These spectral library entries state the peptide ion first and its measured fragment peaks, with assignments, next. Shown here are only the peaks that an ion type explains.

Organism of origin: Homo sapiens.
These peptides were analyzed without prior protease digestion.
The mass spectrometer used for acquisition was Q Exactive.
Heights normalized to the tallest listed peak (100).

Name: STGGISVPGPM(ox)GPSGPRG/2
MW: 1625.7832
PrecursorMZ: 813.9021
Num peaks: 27
171.076 7 b(2)-H2O
189.087 2 b(2)
216.097 2 int TGG
228.134 4 int GGI
242.113 2 int GPS
285.119 3 b(4)-H2O
303.130 6 b(4)
339.166 2 int PSGP
388.218 4 a(5)
398.204 2 b(5)-H2O
416.210 2 b(5)
485.235 2 b(6)-H2O
503.247 1 b(6)
584.303 1 b(7)-H2O
627.323 4 y(7)
774.363 1 y(8)
807.408 2 y(9)-CH4SO
864.427 4 y(10)-CH4SO
871.412 3 y(9)
928.425 4 y(10)
961.483 100 y(11)-CH4SO
1007.462 3 y(11)-H2O
1025.482 96 y(11)
1060.548 4 y(12)-CH4SO
1124.554 5 y(12)
1147.583 16 y(13)-CH4SO
1211.583 12 y(13)
Confidence: 99%